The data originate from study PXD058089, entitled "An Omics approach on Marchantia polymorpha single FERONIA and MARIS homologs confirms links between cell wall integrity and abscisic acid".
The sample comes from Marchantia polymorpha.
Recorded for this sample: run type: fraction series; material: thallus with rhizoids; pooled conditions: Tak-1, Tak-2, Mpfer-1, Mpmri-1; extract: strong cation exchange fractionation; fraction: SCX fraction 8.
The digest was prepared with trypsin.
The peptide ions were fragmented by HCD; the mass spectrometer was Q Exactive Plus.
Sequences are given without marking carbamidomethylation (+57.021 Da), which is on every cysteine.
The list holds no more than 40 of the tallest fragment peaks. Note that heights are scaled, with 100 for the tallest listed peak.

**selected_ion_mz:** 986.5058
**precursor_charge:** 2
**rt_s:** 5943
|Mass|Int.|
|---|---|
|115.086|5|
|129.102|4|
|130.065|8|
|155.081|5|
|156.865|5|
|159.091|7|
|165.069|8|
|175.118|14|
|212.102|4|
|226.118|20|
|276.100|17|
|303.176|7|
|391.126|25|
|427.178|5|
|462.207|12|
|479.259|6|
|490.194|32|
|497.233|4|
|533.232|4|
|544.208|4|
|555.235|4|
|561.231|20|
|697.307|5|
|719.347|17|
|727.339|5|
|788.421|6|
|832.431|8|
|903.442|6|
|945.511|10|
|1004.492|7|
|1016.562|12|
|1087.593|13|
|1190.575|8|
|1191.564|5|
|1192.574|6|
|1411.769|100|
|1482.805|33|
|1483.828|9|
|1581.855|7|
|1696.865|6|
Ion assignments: 175.118 [y1]; 212.102 [b2-CH4SO]; 276.100 [b2]; 303.176 [y3]; 391.126 [b3]; 490.194 [b4]; 497.233 [b5-CH4SO]; 533.232 [a5]; 544.208 [b5-NH3]; 561.231 [b5]; 719.347 [y7]; 832.431 [y8]; 945.511 [y9]; 1087.593 [y11]; 1411.769 [y14]; 1482.805 [y15]
Proposed sequence: M(ox)QDVAPNLAALIGEMVGAR (prob. 0.99)
Modified residues: oxidation on M1 | Molecular formula: C83H142N24O27S2 | Mass error: +2.7 ppm | Matched intensity: 65% | Backbone bonds with an ion: 10 of 18 | Species: Marchantia polymorpha | Observed mass: 1970.997 Da